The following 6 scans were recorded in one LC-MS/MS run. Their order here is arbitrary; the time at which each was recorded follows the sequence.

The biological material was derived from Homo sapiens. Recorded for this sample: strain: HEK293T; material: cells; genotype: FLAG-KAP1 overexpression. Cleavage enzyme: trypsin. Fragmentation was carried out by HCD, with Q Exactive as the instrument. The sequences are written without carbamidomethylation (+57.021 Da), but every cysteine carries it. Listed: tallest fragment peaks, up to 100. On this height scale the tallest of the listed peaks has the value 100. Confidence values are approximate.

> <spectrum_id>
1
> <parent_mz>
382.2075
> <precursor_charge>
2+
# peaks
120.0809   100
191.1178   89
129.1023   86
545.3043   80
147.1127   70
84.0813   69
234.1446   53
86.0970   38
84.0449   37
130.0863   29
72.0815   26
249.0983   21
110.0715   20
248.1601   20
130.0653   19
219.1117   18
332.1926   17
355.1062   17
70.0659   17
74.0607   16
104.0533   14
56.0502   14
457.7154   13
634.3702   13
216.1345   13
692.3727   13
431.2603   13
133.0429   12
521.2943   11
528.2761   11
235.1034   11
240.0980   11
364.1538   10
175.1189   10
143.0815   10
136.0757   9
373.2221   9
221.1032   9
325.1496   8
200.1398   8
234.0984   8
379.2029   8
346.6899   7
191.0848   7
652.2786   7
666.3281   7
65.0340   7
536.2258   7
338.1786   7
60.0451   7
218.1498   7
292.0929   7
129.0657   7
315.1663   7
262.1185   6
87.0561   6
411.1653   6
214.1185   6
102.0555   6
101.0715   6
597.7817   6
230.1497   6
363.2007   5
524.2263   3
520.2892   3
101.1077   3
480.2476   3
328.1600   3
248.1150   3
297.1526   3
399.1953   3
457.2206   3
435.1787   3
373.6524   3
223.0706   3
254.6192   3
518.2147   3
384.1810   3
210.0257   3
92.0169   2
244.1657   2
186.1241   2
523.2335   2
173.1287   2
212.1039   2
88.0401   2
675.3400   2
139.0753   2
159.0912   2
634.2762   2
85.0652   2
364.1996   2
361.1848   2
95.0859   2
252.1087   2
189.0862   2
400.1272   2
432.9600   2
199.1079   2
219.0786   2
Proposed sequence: AFNVNAK
Certainty: confident
Assigned peaks:
m/z 147.11: y_1
m/z 218.15: y_2
m/z 332.19: y_3
m/z 431.26: y_4
m/z 216.13: y_4++
m/z 545.30: y_5
m/z 692.37: y_6
m/z 346.69: y_6++
m/z 219.11: b_2
m/z 129.10: y_1-H2O
m/z 130.09: y_1-NH3
m/z 200.14: y_2-H2O
m/z 315.17: y_3-NH3
m/z 528.28: y_5-NH3
m/z 675.34: y_6-NH3
m/z 338.18: y_6-NH3++
m/z 191.12: a_2
m/z 328.16: int(NVN)
m/z 361.18: int(FNV)
m/z 399.20: int(NVNA)
m/z 72.08: Imm-V
m/z 84.08: Imm-K-NH3
m/z 87.06: Imm-N
m/z 101.11: Imm-K
m/z 120.08: Imm-F
Recorded at 25.4 min

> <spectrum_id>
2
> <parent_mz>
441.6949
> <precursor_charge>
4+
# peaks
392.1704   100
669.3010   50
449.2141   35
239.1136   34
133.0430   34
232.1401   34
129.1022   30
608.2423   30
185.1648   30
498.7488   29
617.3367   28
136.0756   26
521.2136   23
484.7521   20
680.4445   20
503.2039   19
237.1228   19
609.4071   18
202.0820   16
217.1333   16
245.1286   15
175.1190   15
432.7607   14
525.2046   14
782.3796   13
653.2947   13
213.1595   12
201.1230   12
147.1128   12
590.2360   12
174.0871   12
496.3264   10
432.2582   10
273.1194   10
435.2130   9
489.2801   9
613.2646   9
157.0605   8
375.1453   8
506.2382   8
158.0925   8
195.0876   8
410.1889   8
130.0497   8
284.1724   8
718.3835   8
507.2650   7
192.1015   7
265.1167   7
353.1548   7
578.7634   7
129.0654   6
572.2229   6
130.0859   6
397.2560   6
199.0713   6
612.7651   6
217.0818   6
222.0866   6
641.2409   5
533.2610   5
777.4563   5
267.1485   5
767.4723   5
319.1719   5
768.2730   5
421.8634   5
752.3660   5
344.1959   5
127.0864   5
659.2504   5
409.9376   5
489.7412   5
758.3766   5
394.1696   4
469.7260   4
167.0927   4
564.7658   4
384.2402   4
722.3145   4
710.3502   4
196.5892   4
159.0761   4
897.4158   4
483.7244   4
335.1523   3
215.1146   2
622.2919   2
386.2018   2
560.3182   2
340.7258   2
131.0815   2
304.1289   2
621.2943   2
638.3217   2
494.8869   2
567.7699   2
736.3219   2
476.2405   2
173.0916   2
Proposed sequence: THNGDKPFVCSECGR
Certainty: confident
Assigned peaks:
m/z 175.12: y_1
m/z 232.14: y_2
m/z 392.17: y_3
m/z 196.59: y_3++
m/z 521.21: y_4
m/z 608.24: y_5
m/z 768.27: y_6
m/z 239.11: b_2
m/z 353.15: b_3
m/z 525.20: b_5
m/z 653.29: b_6
m/z 897.42: b_8
m/z 449.21: b_8++
m/z 498.75: b_9++
m/z 578.76: b_10++
m/z 158.09: y_1-NH3
m/z 215.11: y_2-NH3
m/z 375.15: y_3-NH3
m/z 503.20: y_4-H2O
m/z 590.24: y_5-H2O
m/z 489.74: b_9-H2O++
m/z 344.20: int(PFV)
m/z 133.04: Imm-C(cam)
Likely interfering peptide: NSALVIHK (2+), giving y_1 147.11, b_2 202.08, b_3 273.12, y_2 284.17, b_4 386.20, y_3 397.26, y_4 496.33, y_5 609.41, y_6 680.44, y_7 767.47
Recorded at 24.2 min

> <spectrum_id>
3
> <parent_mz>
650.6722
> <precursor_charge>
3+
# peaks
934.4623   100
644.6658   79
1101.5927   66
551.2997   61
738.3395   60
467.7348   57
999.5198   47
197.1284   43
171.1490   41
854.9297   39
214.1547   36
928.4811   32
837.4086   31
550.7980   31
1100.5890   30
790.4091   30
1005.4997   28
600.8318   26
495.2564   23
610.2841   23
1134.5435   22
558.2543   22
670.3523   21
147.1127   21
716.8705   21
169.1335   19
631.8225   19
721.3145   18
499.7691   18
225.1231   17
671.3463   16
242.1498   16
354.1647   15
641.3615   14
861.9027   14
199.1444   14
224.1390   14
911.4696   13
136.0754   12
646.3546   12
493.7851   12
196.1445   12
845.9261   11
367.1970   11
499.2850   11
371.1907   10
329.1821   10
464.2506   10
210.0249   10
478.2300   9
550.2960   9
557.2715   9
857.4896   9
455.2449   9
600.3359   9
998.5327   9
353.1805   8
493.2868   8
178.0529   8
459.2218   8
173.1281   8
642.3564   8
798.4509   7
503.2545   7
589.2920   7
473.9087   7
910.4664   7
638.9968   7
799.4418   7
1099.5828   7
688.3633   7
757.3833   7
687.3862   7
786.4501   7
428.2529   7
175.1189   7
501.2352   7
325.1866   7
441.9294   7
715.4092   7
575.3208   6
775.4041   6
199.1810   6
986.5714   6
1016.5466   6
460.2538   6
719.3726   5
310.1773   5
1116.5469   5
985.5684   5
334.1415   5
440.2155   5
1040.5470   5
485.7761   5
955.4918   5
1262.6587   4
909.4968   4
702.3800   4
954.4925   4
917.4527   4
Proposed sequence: QLEFGLKEAPVQDQGYK
Certainty: confident
Assigned peaks:
m/z 147.11: y_1
m/z 310.18: y_2
m/z 367.20: y_3
m/z 495.26: y_4
m/z 610.28: y_5
m/z 738.34: y_6
m/z 837.41: y_7
m/z 934.46: y_8
m/z 467.73: y_8++
m/z 1005.50: y_9
m/z 503.25: y_9++
m/z 1134.54: y_10
m/z 631.82: y_11++
m/z 716.87: y_13++
m/z 790.41: y_14++
m/z 854.93: y_15++
m/z 911.47: y_16++
m/z 242.15: b_2
m/z 371.19: b_3
m/z 688.36: b_6
m/z 1016.55: b_9
m/z 478.23: y_4-NH3
m/z 721.31: y_6-NH3
m/z 459.22: y_8-NH3++
m/z 845.93: y_15-H2O++
m/z 224.14: b_2-H2O
m/z 225.12: b_2-NH3
m/z 353.18: b_3-H2O
m/z 354.16: b_3-NH3
m/z 501.24: b_4-NH3
m/z 557.27: b_5-H2O
m/z 558.25: b_5-NH3
m/z 670.35: b_6-H2O
m/z 671.35: b_6-NH3
m/z 798.45: b_7-H2O
m/z 799.44: b_7-NH3
m/z 928.48: b_8-NH3
m/z 464.25: b_8-H2O++
m/z 998.53: b_9-H2O
m/z 999.52: b_9-NH3
m/z 499.77: b_9-H2O++
m/z 719.37: b_13-H2O++
m/z 214.15: a_2
m/z 644.67: parent-H2O+++
m/z 169.13: int(PV-CO)
m/z 197.13: int(PV)
m/z 325.19: int(PVQ)
m/z 329.18: int(KEA)
m/z 334.14: int(EFG)
m/z 428.25: int(GLKE)
m/z 440.22: int(PVQD)
m/z 136.08: Imm-Y
Recorded at 49.4 min

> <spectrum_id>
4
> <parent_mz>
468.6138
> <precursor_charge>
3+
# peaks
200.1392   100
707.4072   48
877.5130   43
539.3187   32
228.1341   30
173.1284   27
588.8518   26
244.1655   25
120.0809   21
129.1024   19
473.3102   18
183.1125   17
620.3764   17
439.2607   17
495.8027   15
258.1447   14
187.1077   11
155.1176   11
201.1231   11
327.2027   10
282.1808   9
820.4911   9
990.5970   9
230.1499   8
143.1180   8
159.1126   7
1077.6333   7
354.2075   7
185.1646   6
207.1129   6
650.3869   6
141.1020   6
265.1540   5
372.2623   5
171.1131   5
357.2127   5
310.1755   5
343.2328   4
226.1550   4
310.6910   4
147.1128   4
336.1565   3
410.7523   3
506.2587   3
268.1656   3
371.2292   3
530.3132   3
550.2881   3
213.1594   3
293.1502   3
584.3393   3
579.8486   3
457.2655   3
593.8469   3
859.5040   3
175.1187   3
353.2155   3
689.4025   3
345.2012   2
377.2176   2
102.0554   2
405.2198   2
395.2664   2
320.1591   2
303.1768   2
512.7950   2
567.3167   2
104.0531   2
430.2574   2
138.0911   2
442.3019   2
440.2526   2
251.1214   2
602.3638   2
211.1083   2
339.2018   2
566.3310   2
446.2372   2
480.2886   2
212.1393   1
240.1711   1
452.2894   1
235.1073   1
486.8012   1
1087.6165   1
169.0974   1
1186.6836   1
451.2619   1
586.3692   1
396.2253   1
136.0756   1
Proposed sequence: NLVSLGLSFTKPK
Certainty: confident
Assigned peaks:
m/z 147.11: y_1
m/z 244.17: y_2
m/z 372.26: y_3
m/z 473.31: y_4
m/z 620.38: y_5
m/z 310.69: y_5++
m/z 707.41: y_6
m/z 354.21: y_6++
m/z 820.49: y_7
m/z 410.75: y_7++
m/z 877.51: y_8
m/z 439.26: y_8++
m/z 990.60: y_9
m/z 495.80: y_9++
m/z 1077.63: y_10
m/z 539.32: y_10++
m/z 588.85: y_11++
m/z 228.13: b_2
m/z 327.20: b_3
m/z 584.34: b_6
m/z 129.10: y_1-H2O
m/z 226.16: y_2-H2O
m/z 602.36: y_5-H2O
m/z 689.40: y_6-H2O
m/z 345.20: y_6-H2O++
m/z 859.50: y_8-H2O
m/z 430.26: y_8-H2O++
m/z 486.80: y_9-H2O++
m/z 530.31: y_10-H2O++
m/z 579.85: y_11-H2O++
m/z 211.11: b_2-NH3
m/z 310.18: b_3-NH3
m/z 396.23: b_4-H2O
m/z 566.33: b_6-H2O
m/z 567.32: b_6-NH3
m/z 200.14: a_2
m/z 143.12: int(LG-CO)
m/z 159.11: int(VS-CO)
m/z 169.10: int(VS-H2O)
m/z 171.11: int(LG)
m/z 173.13: int(SL-CO)
m/z 183.11: int(SL-H2O)
m/z 185.16: int(LV-CO)
m/z 187.11: int(VS)
m/z 201.12: int(SL)
m/z 207.11: int(SF-CO)
m/z 212.14: int(TK-H2O)
m/z 213.16: int(LV)
m/z 230.15: int(TK)
m/z 235.11: int(SF)
m/z 258.14: int(SLG)
m/z 336.16: int(SFT)
m/z 357.21: int(VSLG)
m/z 371.23: int(SLGL)
m/z 377.22: int(FTK)
m/z 120.08: Imm-F
Recorded at 62.2 min

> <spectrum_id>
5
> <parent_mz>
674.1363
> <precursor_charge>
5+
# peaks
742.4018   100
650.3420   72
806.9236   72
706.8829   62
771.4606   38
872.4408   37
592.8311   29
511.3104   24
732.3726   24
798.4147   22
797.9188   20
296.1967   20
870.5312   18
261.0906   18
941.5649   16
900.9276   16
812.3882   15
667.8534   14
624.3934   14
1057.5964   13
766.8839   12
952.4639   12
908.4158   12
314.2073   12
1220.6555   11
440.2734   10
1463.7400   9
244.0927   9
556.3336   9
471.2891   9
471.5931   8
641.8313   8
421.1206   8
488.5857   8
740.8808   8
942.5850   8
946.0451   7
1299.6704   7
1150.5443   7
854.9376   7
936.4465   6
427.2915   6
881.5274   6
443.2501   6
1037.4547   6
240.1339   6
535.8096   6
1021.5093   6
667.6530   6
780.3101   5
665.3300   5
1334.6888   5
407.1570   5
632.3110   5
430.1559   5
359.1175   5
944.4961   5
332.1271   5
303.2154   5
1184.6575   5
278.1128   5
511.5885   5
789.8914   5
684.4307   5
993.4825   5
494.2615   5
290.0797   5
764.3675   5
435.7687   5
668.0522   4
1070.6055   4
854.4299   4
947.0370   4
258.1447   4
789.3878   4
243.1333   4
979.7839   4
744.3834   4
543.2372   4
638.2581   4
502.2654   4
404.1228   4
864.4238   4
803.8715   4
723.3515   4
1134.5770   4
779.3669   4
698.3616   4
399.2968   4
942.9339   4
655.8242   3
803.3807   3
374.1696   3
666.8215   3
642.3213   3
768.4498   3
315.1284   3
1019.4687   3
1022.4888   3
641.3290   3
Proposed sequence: ISILEKPFEYNECMEALDNEAVFIAHKR
Certainty: confident
Assigned peaks:
m/z 303.22: y_2
m/z 440.27: y_3
m/z 511.31: y_4
m/z 624.39: y_5
m/z 771.46: y_6
m/z 870.53: y_7
m/z 435.77: y_7++
m/z 941.56: y_8
m/z 471.29: y_8++
m/z 1070.61: y_9
m/z 535.81: y_9++
m/z 1184.66: y_10
m/z 592.83: y_10++
m/z 1299.67: y_11
m/z 650.34: y_11++
m/z 706.88: y_12++
m/z 471.59: y_12+++
m/z 742.40: y_13++
m/z 806.92: y_14++
m/z 872.44: y_15++
m/z 952.46: y_16++
m/z 314.21: b_3
m/z 427.29: b_4
m/z 556.33: b_5
m/z 684.43: b_6
m/z 1057.60: b_9
m/z 1220.66: b_10
m/z 1334.69: b_11
m/z 667.85: b_11++
m/z 1463.74: b_12
m/z 732.37: b_12++
m/z 812.39: b_13++
m/z 641.83: y_11-NH3++
m/z 797.92: y_14-H2O++
m/z 798.41: y_14-NH3++
m/z 296.20: b_3-H2O
m/z 803.38: b_13-H2O++
m/z 803.87: b_13-NH3++
m/z 399.30: a_4
m/z 240.13: int(EK-H2O)
m/z 243.13: int(LE)
m/z 244.09: int(NE)
m/z 258.14: int(EK)
m/z 261.09: int(ME)
m/z 278.11: int(YN)
m/z 290.08: int(EC)
m/z 315.13: int(NEA)
m/z 332.13: int(MEA)
m/z 359.12: int(DNE)
m/z 374.17: int(PFE)
m/z 404.12: int(NEC)
m/z 407.16: int(EYN)
m/z 421.12: int(ECM)
m/z 430.16: int(DNEA)
m/z 443.25: int(SILE)
m/z 502.27: int(EKPF)
Recorded at 68.9 min

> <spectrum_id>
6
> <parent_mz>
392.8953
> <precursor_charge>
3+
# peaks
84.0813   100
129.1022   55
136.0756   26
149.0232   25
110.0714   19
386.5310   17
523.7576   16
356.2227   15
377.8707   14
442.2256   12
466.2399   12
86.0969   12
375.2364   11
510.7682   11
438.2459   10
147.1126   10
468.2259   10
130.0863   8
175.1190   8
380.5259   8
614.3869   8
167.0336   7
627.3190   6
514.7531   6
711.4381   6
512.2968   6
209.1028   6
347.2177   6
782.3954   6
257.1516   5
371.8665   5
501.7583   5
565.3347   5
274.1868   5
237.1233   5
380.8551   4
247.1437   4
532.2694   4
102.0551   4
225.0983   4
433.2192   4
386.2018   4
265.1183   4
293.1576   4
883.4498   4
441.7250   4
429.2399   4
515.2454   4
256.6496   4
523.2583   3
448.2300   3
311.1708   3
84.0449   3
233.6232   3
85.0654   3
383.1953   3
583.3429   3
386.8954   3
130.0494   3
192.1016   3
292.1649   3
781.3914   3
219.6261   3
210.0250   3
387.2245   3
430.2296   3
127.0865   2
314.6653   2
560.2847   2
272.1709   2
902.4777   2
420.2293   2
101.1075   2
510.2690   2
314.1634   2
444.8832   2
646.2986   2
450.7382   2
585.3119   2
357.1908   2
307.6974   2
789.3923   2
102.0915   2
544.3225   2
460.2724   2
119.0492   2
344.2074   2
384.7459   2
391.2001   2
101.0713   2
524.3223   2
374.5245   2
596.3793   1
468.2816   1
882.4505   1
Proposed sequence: [Acetyl]-SKAHPPELKK
Certainty: confident
Assigned peaks:
m/z 147.11: y_1
m/z 614.39: y_5
m/z 307.70: y_5++
m/z 711.44: y_6
m/z 356.22: y_6++
m/z 460.27: y_8++
m/z 524.32: y_9++
m/z 130.05: b_1
m/z 466.24: b_4
m/z 233.62: b_4++
m/z 789.39: b_7
m/z 902.48: b_8
m/z 129.10: y_1-H2O
m/z 130.09: y_1-NH3
m/z 596.38: y_5-H2O
m/z 347.22: y_6-H2O++
m/z 311.17: b_3-H2O
m/z 448.23: b_4-H2O
m/z 102.06: a_1
m/z 438.25: a_4
m/z 386.90: parent-H2O+++
m/z 387.22: parent-NH3+++
m/z 468.28: int(PELK)
m/z 565.33: int(PPELK)
m/z 84.04: Imm-E-H2O
m/z 84.08: Imm-K-NH3
m/z 86.10: Imm-L/I
m/z 101.11: Imm-K
m/z 110.07: Imm-H
Recorded at 19.2 min